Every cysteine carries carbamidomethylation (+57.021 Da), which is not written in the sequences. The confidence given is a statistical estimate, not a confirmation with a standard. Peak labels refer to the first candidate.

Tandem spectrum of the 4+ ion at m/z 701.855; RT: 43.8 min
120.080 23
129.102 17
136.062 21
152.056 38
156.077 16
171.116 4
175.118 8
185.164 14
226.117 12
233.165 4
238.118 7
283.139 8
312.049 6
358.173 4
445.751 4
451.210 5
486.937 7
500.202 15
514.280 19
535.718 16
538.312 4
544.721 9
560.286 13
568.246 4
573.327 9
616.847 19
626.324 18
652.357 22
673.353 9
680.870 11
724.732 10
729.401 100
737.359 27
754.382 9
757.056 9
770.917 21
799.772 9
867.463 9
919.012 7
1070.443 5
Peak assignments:
y1 175.118
y9 2+ 445.751
y12 2+ 573.327
y13 2+ 616.847
y14 2+ 652.357
y15 2+ 680.870
y16 2+ 729.401
y17-H3PO4 2+ 770.917
y20-H3PO4 2+ 919.012
a2 185.164
internal PGA 226.117
internal PQG 283.139
Peptide: VLPQGPPT(ph)PAKT(ph)PGASAALPGRPGGPPR (confidence 0.90)
Elemental formula: C118H196N36O39P2
Calculated mass: 2803.3936 Da
Bonds covered: 7 of 27
Precursor neutral mass: 2803.391 Da
Order taken from the database: V1-T12, A17-L19, P20-P27

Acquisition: The sample was prepared from Homo sapiens. Experimental condition: material: cancer cell line. Proteolysis was carried out with trypsin. The instrument was Q Exactive Plus.